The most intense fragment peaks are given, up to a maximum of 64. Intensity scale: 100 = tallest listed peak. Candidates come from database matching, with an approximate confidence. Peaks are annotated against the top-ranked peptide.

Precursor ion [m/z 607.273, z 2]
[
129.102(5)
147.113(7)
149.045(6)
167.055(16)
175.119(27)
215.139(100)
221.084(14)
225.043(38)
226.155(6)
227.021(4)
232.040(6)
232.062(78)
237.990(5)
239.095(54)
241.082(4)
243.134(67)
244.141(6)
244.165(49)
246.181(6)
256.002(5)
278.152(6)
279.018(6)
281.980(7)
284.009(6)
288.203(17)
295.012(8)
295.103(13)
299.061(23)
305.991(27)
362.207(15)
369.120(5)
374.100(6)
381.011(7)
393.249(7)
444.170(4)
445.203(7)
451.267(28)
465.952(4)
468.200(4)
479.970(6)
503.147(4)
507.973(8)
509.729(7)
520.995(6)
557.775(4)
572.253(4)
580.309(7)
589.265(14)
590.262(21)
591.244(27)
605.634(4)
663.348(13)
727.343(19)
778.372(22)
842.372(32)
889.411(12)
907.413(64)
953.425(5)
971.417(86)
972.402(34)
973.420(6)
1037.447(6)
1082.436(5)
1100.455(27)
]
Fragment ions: [(175.12, "y1 +R"), (288.20, "y2 +L"), (451.27, "y3 +Y"), (580.31, "y4 +E"), (727.34, "y5 +M[Oxidation]"), (842.37, "y6 +D"), (971.42, "y7 +E"), (1100.46, "y8 +E"), (243.13, "b2 +LE"), (663.35, "y5-CH4SO"), (778.37, "y6-CH4SO"), (907.41, "y7-CH4SO"), (1082.44, "y8-H2O"), (215.14, "a2")]
Leading candidate: LEEDM[Oxidation]EYLR
Chance of being right: 0.99
Mods: oxidation on M5 | Elemental formula: C51H80N12O20S | Monoisotopic mass: 1212.5333 Da | Explained intensity: 45% | Source protein: E3 ubiquitin-protein ligase TRIM17 (TRIM17, Q9Y577) | Neutral mass: 1212.531 Da | Order not fixed by the main ion series: none

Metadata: Material from Homo sapiens was analysed. Peptides were produced with trypsin as the protease. Fragmentation by HCD.